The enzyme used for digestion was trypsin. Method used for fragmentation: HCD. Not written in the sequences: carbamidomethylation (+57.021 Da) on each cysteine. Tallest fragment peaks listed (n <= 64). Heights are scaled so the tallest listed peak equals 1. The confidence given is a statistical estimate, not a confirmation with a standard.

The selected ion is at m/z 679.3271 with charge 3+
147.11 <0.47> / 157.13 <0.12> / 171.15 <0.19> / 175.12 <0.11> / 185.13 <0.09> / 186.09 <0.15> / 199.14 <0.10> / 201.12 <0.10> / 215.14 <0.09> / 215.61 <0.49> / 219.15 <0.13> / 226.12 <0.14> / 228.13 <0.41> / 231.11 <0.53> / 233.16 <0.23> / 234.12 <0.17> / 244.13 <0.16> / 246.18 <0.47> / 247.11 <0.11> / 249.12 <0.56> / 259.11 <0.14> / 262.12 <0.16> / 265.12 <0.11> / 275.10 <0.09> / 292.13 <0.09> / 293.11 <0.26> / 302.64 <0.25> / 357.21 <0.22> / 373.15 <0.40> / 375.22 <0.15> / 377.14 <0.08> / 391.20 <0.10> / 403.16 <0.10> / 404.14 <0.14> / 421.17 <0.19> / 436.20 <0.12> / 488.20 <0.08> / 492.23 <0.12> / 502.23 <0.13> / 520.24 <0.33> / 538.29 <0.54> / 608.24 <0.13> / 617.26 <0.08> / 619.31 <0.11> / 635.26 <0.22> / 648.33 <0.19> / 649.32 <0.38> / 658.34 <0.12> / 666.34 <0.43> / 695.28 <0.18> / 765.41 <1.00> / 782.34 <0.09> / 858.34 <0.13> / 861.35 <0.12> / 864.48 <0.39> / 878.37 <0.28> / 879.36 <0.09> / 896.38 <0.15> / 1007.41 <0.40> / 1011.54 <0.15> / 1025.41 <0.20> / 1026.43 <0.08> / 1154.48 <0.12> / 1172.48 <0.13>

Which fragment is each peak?
147.11 y1 | 246.18 y2 | 375.22 y3 | 538.29 y4 | 666.34 y5 | 765.41 y6 | 864.48 y7 | 1011.54 y8 | 896.38 b7 | 1025.41 b8 | 1172.48 b9 | 357.21 y3-H2O | 648.33 y5-H2O | 649.32 y5-NH3 | 619.31 y10-H2O^2 | 259.11 b2-H2O | 373.15 b3-H2O | 878.37 b7-H2O | 879.36 b7-NH3 | 1007.41 b8-H2O | 1154.48 b9-H2O | 249.12 a2 | 171.15 int(VV-CO) | 199.14 int(VV) | 228.13 int(VQ) | 234.12 int(FN-CO) | 244.13 int(DK) | 262.12 int(FN) | 265.12 int(YE-CO) | 275.10 int(YE-H2O) | 292.13 int(QY) | 293.11 int(YE) | 377.14 int(NFD) | 403.16 int(QYE-H2O) | 421.17 int(QYE) | 520.24 int(KDEF)

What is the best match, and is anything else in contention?
1. EFNFDKDEFVVQYEVK - very high

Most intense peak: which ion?
Peak m/z 765.41 -> y6: the last 6 residues (VQYEVK), charge 1+.

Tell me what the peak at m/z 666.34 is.
The ion observed at m/z 666.34 is y5. It represents the last 5 residues (QYEVK), charge 1+.